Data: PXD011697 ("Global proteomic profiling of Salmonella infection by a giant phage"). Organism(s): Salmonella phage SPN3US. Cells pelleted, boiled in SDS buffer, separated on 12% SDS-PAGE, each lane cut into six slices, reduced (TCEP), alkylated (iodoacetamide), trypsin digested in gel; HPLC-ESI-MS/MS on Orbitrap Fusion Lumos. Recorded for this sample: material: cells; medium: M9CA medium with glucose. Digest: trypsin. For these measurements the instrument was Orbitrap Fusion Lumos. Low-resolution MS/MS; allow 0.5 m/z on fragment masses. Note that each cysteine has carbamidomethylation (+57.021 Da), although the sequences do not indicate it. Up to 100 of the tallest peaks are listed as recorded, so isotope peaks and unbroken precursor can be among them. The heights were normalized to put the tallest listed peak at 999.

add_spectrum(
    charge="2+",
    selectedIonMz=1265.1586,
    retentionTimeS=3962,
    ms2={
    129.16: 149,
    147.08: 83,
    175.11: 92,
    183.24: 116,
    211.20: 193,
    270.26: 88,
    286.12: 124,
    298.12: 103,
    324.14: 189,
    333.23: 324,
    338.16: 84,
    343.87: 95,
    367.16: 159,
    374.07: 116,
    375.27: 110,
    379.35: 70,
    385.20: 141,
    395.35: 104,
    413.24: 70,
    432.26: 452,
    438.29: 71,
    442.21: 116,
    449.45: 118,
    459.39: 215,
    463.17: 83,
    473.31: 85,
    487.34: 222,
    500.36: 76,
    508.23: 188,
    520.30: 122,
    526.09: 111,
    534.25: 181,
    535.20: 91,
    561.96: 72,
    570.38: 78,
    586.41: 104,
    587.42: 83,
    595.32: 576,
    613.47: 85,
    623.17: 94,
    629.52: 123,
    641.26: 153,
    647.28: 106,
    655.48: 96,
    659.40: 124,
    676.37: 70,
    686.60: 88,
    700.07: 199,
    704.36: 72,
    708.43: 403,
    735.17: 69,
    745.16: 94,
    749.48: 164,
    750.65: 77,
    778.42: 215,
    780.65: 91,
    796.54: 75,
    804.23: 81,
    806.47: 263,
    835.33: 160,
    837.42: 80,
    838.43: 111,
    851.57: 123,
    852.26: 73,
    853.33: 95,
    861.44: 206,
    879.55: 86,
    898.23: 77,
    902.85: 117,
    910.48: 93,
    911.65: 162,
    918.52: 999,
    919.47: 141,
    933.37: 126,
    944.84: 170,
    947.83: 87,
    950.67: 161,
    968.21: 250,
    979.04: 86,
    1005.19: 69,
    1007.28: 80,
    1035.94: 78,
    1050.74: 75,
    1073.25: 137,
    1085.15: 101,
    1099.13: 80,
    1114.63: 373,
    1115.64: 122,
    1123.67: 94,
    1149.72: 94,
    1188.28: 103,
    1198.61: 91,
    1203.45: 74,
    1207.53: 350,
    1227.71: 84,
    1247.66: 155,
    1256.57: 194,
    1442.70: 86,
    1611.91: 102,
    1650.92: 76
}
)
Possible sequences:
1) DPATGQAHTAHTNLPVPLIYVGEK (99%)
Chemical formula: C113H177N31O35
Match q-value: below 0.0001
Order taken from the database: P2-A3, A10-N13, P15-V16, P17-L18, G22-E23
Interpreted peaks: y1 147.08, y3 333.23, y4 432.26, y5 595.32, y6 708.43, y8 918.52, y10 1114.63, y11 1227.71, y15 1650.92, y20 2+ 1073.25, y21 2+ 1123.67, y23 2+ 1207.53, b4 385.20, b5 442.21, b6 570.38, b7 641.26, b8 778.42, b9 879.55, b16 1611.91, b18 2+ 911.65, b19 2+ 968.21, y1-H2O 129.16, b4-H2O 367.16, b9-H2O 861.44, b10-NH3 933.37, y8 isotope 919.47, y10 isotope 1115.64